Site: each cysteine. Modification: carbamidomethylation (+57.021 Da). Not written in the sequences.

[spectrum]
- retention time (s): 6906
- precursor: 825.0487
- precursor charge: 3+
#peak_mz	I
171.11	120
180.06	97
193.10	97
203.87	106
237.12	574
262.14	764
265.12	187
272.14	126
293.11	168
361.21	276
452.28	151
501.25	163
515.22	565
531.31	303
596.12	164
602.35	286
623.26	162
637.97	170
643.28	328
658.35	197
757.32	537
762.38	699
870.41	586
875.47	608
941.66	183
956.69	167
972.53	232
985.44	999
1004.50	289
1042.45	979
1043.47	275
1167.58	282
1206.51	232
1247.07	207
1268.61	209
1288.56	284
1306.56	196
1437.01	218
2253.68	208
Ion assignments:
262.14 → y2
361.21 → y3
531.31 → y5
602.35 → y6
762.38 → y7
875.47 → y8
1004.50 → y9
1167.58 → y10
1268.61 → y11
272.14 → b2
515.22 → b4
643.28 → b5
757.32 → b6
870.41 → b7
985.44 → b8
1042.45 → b9
1306.56 → b11
1288.56 → b11-H2O
171.11 → GL internal
237.12 → YT-CO internal
265.12 → YT internal
293.11 → YE internal
Candidate peptides:
* RDQDQNIDGYTYELCAGLVDK - confident
Modifications: only the fixed ones | Elemental formula: C104H161N29O39S | Calculated mass: 2472.1227 Da | Precursor mass error: +0.6 ppm | Intensity explained: 76% | Cleavages seen: 16 of 20 | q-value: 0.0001 | Residues the ladder does not order: R1-D2, Q3-D4, G17-L18, D20-K21

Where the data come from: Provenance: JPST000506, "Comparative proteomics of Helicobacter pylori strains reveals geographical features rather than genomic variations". The sample: organism: Helicobacter pylori. Digestion protease: trypsin.